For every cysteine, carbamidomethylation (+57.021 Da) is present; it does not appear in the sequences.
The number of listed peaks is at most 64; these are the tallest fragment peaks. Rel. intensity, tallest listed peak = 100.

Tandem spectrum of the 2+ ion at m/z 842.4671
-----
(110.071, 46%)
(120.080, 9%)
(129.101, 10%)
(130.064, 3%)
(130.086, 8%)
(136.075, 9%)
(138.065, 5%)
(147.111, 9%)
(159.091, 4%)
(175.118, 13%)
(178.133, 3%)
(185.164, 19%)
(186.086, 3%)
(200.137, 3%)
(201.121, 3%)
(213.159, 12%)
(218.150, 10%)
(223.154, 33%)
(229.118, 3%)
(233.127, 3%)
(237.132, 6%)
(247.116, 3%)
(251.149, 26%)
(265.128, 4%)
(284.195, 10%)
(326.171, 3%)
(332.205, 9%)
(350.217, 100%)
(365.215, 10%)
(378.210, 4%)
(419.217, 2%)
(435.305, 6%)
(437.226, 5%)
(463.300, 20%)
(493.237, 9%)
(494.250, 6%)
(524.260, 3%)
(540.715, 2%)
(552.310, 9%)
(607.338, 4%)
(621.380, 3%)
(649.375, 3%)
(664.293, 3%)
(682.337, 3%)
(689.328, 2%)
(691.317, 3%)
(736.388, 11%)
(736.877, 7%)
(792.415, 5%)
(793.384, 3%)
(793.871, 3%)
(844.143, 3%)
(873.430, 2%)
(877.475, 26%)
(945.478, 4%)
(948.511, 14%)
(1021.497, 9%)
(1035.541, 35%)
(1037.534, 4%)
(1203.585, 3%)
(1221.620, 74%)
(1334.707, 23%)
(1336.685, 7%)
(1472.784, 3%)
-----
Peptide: LVHIWSAPVEYLTR
Confidence: 0.99
PTMs: none
Precursor error: +3.1 ppm
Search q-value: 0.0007
Residues the ladder does not order: L1-V2, P8-E10, Y11-T13
Peak annotations: b3 350.217, y10 1221.620, imm(H) 110.071, y9 1035.541, internal HI-28 223.154, y7 877.475, internal HI 251.149, y11 1334.707, b4 463.300, a2 185.164, y8 948.511, y1 175.118, b2 213.159, y12(2+) 736.388, imm(Y) 136.075, b3-18 332.205, y4 552.310, internal VH 237.132, a4 435.305, internal HIW 437.226, imm(W) 159.091, b5 649.375, internal VE 229.118, internal HIWS 524.260, internal VE-28 201.121, internal PVE 326.171, a5 621.380

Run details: Digestion of the proteins employed trypsin. The measurements were made on Q Exactive HF-X.